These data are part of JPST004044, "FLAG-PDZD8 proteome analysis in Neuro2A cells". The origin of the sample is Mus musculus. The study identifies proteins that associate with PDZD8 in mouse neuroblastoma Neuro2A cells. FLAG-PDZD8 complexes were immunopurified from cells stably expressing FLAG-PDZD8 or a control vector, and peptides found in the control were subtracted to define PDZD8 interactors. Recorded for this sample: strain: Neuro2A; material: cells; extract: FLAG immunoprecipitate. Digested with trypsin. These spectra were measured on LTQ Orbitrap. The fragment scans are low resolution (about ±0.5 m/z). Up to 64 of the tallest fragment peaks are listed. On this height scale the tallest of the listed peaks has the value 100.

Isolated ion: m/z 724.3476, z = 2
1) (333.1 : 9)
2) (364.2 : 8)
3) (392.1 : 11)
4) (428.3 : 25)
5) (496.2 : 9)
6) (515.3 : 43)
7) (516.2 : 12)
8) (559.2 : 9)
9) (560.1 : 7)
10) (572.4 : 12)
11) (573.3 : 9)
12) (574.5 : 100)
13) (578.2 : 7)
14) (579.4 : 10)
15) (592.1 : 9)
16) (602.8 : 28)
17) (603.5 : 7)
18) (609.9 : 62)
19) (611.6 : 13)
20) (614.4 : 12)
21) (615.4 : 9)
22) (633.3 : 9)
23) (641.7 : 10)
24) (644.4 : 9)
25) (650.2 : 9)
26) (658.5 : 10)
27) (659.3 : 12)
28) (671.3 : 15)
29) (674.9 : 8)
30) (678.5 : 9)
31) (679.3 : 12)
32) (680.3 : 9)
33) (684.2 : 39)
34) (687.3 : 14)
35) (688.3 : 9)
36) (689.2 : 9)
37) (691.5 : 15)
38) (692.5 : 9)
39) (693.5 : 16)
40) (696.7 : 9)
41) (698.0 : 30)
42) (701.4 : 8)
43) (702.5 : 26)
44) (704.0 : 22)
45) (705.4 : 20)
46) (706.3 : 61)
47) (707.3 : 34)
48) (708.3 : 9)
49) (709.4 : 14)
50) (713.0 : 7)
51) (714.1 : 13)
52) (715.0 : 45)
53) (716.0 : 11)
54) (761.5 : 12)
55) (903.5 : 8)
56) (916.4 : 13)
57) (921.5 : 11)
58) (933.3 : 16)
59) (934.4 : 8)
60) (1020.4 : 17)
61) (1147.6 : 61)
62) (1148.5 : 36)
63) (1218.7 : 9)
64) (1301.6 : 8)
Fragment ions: 428.3: y(4) | 515.3: y(5) | 614.4: y(6) | 761.5: y(7) | 921.5: y(8) | 1147.6: y(10) | 574.5: y(10)++ | 1218.7: y(11) | 609.9: y(11)++ | 687.3: b(6) | 933.3: b(8) | 1020.4: b(9) | 1301.6: b(12) | 903.5: y(8)-H2O | 715.0: p-H2O++ | 516.2: y(5) M+1 | 934.4: b(8) M+1 | 1148.5: y(10) M+1
Peptide matches:
1) (cam)-GDAPEC(cam)FVSPLAK: possible
2) GD(cam)APEC(cam)FVSPLAK: unlikely